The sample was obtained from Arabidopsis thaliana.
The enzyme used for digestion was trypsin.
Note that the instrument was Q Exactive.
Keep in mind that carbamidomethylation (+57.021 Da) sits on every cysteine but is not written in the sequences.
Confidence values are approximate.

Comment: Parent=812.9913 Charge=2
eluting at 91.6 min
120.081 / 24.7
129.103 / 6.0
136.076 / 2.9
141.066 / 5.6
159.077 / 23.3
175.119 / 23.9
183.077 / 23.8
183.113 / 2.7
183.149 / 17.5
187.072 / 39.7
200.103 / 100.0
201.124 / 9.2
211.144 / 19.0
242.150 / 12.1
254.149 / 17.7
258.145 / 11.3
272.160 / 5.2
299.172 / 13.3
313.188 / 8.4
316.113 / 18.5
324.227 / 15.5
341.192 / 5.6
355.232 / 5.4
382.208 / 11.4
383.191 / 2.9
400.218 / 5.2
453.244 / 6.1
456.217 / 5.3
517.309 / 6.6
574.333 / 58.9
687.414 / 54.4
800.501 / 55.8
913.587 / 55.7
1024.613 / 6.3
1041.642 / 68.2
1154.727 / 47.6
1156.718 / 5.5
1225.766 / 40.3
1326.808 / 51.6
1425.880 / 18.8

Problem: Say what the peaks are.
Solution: 141.066 (internal GT-H2O); 159.077 (internal GT); 175.119 (y1); 183.077 (b2-NH3); 183.113 (internal VT-H2O); 200.103 (b2); 201.124 (internal VT); 242.150 (internal LQ); 254.149 (internal VTA-H2O); 272.160 (internal VTA); 299.172 (b3); 313.188 (internal ALQ); 355.232 (internal LQL); 382.208 (b4-H2O); 383.191 (b4-NH3); 400.218 (b4); 453.244 (b5-H2O); 517.309 (y4); 574.333 (y5); 687.414 (y6); 800.501 (y7); 913.587 (y8); 1024.613 (y9-NH3); 1041.642 (y9); 1154.727 (y10); 1225.766 (y11); 1326.808 (y12); 1425.880 (y13)

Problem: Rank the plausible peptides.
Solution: AQVTALQLIIGTLQR (99%)